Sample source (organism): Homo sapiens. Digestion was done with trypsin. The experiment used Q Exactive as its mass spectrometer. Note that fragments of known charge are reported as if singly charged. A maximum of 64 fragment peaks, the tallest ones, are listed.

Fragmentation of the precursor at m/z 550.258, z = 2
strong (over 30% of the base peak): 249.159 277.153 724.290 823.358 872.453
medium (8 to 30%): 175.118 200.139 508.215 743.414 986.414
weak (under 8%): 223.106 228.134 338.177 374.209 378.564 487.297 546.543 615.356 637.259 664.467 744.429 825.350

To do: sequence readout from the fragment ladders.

Neutral mass 1098.501 Da (precursor m/z 550.258, 2+).

y series, read from the C-terminus, starting from water plus a proton (19.018):
y1 175.118: +156.100 = R
y ion 508.215: +333.097 = a gap that may be M(+15.99) + W (this step gives no order)
y ion 637.259: +129.044 = E
y ion 724.290: +87.031 = S
y ion 823.358: +99.068 = V
y ion 986.414: +163.056 = Y
MH+ exceeds the last y ion by 113.09, corresponding to L/I

The steps fix LYVSE(333.097 Da)R, where a mass stands for residues that they leave open. Mass does not tell L from I, so L stands for either.

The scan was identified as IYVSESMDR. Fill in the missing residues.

SMD weighs 333.099, for the gap of 333.097.
Its calculated mass is 1098.502 Da, and the precursor gives 1098.501.

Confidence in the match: almost certain, 99%
Matched peaks: 175.118 [y1], 249.159 [a2], 277.153 [b2], 508.215 [y4], 637.259 [y5], 724.290 [y6], 823.358 [y7], 986.414 [y8]